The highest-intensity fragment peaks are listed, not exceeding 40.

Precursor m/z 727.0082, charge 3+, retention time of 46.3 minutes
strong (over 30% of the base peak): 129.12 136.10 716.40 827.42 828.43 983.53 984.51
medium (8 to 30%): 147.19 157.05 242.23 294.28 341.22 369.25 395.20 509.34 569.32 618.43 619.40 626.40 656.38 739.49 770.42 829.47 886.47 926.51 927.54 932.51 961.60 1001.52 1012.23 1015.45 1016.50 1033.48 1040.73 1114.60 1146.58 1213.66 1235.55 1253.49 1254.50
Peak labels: 147.19 [y1 +K], 294.28 [y2 +F], 395.20 [y3 +T], 509.34 [y4 +N], 656.38 [y5 +F], 770.42 [y6 +N], 827.42 [y7 +G], 926.51 [y8 +V], 983.53 [y9 +G], 1146.58 [y10 +Y], 961.60 [y17++], 1012.23 [y18++ +T], 1040.73 [y19++ +G], 157.05 [b2 +VG], 716.40 [b7], 932.51 [b9 +ES], 1033.48 [b10 +T], 1253.49 [b12 +YG], 1015.45 [b10-H2O], 1235.55 [b12-H2O], 618.43 [b12-H2O++], 129.12 [a2 or y1-H2O], 136.10 [Y immonium], 828.43 [y7 iso1], 927.54 [y8 iso1], 984.51 [y9 iso1], 1016.50 [b10-H2O iso1], 1254.50 [b12 iso1]
Call: VGTSFSHESTYGVGNFNTFK
Assignment confidence: 0.99
Next best: n/a
Precursor mass error: +0.4 ppm
Share of listed intensity explained: 78%
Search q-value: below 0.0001
Protein match: Vasculin (Gpbp1, Q6NXH3)
Measured neutral mass: 2178.003 Da
Order not shown by the fragments: S4-H7, E8-S9

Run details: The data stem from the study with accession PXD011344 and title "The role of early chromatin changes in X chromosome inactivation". The sample was obtained from Mus musculus. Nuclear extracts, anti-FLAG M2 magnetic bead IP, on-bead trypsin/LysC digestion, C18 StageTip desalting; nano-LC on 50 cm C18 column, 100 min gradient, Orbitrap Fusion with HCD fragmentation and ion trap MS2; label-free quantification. Experimental condition: strain: TX1072 female embryonic stem cell line or derived clone; material: embryonic stem cell nuclear extract; extract: anti-FLAG immunoprecipitation, on-bead digest. Enzyme used for proteolysis: trypsin. The instrument was Orbitrap Fusion, and the fragmentation method was HCD. Fragment masses are of low resolution, good to about 0.5 m/z.